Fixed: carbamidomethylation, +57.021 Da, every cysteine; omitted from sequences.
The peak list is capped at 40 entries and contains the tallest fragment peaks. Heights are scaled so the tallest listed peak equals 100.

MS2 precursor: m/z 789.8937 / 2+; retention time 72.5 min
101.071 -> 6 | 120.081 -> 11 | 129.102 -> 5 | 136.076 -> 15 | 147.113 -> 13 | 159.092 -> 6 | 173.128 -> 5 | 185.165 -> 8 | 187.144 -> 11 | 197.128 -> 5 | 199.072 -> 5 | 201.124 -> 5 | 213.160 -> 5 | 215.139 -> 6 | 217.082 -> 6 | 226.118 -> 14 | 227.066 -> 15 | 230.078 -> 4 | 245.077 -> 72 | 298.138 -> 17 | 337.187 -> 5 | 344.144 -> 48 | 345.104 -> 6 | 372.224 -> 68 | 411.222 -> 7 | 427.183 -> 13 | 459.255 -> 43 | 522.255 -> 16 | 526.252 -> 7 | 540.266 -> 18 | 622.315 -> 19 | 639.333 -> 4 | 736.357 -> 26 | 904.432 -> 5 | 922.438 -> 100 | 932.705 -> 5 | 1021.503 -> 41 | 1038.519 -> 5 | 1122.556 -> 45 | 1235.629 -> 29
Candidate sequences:
* EDVLTVWNYSPQK	confident, 99%
Mods: none
Molecular formula: C72H107N17O23
Calculated mass: 1577.7726 Da
Intensity explained: 87%
Measured neutral mass: 1577.773 Da
Stretches of unproven order: E1-D2, P11-Q12
Peak labels: 922.44 (y7), 245.08 (b2), 372.22 (y3), 344.14 (b3), 1122.56 (y9), 459.26 (y4), 1021.50 (y8), 1235.63 (y10), 736.36 (y6), 622.32 (y5), 540.27 (b5-H2O), 136.08 (imm Y), 227.07 (b2-H2O), 226.12 (internal-PQ), 147.11 (y1), 187.14 (internal-LT-CO), 185.17 (internal-VL-CO), 159.09 (imm W), 217.08 (a2), 101.07 (imm Q), 215.14 (internal-LT), 129.10 (y1-H2O), 197.13 (internal-LT-H2O), 201.12 (internal-TV), 173.13 (internal-TV-CO), 213.16 (internal-VL), 904.43 (y7-H2O), 639.33 (b6-H2O)

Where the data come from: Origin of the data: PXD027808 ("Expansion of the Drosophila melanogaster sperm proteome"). Sampled organism(s): Drosophila melanogaster. Experimental condition: strain: w1118; material: sperm from seminal vesicles; time: 7 days old; medium: cornmeal medium. Protein cleavage by trypsin. Spectrometer: Q Exactive.